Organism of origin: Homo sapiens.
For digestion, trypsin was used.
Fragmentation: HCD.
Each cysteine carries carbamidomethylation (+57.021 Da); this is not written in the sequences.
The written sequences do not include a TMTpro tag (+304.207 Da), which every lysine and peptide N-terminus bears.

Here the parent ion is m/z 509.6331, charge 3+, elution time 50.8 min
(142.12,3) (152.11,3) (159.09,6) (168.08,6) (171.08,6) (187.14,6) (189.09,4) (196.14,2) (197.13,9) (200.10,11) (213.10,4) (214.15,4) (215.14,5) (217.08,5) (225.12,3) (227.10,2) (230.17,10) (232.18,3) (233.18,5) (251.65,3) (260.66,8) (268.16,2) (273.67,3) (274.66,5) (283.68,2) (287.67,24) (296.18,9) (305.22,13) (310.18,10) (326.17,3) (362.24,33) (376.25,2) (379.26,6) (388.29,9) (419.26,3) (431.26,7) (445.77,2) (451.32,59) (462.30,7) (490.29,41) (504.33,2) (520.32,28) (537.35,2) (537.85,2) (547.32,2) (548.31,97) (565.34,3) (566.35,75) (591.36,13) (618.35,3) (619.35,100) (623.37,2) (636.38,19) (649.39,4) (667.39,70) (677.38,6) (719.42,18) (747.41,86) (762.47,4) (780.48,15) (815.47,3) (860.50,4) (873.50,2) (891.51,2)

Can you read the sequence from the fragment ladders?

Precursor at m/z 509.6331 and 3+, hence neutral mass 1525.877 Da.

y ions read from the C-terminal end; the starting point is water plus a proton (19.018):
y1 451.32: +432.30 = K(+304.21)
y2 566.35: +115.03 = D
y3 667.39: +101.04 = T
y4 780.48: +113.09 = L/I
From: last y ion; to: whole peptide (MH+); difference: 746.40 = an open gap

b series, N-terminal residue first, counted from a proton (1.007):
b1 362.24: +361.23 = G with the terminal +304.21
b2 548.31: +186.07 = W
b3 619.35: +71.04 = A
b4 747.41: +128.06 = Q
b5 860.50: +113.09 = L/I
Between the last b ion and the whole peptide (MH+ - H2O): 648.37 = an open gap

matched_peptide = GWAQLTDK; calculated_mass = 1525.875 Da. Caveat: nothing in these steps tells L from I.

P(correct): 99%
Peak assignments:
- Imm-W, 159.09
- internal-LT-CO, 187.14
- internal-TD-CO, 189.09
- internal-LT-H2O, 197.13
- internal-AQ, 200.10
- internal-LT, 215.14
- internal-TD, 217.08
- y2++, 283.68
- intact tag, 305.22
- b1, 362.24
- y5-H2O++, 445.77
- y1, 451.32
- y6++, 490.29
- a2, 520.32
- b2, 548.31
- y2, 566.35
- a3, 591.36
- b3, 619.35
- y3-H2O, 649.39
- y3, 667.39
- a4, 719.42
- b4, 747.41
- y4-H2O, 762.47
- y4, 780.48
- b5, 860.50
- y5-NH3, 891.51